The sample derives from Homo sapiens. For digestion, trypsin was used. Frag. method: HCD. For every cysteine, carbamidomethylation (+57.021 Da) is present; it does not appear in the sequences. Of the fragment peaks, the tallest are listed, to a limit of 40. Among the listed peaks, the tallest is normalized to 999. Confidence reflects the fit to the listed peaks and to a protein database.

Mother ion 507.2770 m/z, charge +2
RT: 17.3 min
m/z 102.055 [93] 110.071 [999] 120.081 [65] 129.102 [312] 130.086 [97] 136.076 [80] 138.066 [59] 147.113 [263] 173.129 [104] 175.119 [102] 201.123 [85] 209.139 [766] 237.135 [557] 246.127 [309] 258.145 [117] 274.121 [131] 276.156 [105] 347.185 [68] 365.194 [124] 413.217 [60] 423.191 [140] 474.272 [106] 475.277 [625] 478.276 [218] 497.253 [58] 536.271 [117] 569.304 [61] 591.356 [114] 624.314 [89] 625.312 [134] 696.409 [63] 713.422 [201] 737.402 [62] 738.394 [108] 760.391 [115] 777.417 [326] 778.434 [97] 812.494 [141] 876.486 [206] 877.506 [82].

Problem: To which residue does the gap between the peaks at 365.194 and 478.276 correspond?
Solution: The residue mass of leucine or isoleucine (L/I) is 113.084, which matches the gap of 113.082.

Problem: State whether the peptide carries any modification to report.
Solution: Yes, this peptide carries oxidation on M6.

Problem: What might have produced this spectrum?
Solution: HVQIIM[+15.9949]EK (prob. 0.99)

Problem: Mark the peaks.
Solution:
mz,ion
110.07,imm. H
209.14,a2
475.28,p-CH4SO++
237.14,b2
777.42,y6
129.10,y1-H2O
147.11,y1
478.28,b4
876.49,y7
713.42,y6-CH4SO
423.19,y3
365.19,b3
536.27,y4
258.15,y2-H2O
760.39,y6-NH3
591.36,b5
738.39,b6
276.16,y2
130.09,y1-NH3
102.06,imm. E
347.19,b3-H2O

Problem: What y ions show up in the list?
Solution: y1, y2, y3, y4, y6 and y7.

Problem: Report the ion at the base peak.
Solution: The ion imm. H gives the peak at m/z 110.071; it corresponds to the immonium ion of histidine.

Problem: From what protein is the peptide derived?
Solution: Dedicator of cytokinesis protein 1 (DOCK1, Q14185), residues 902 to 909.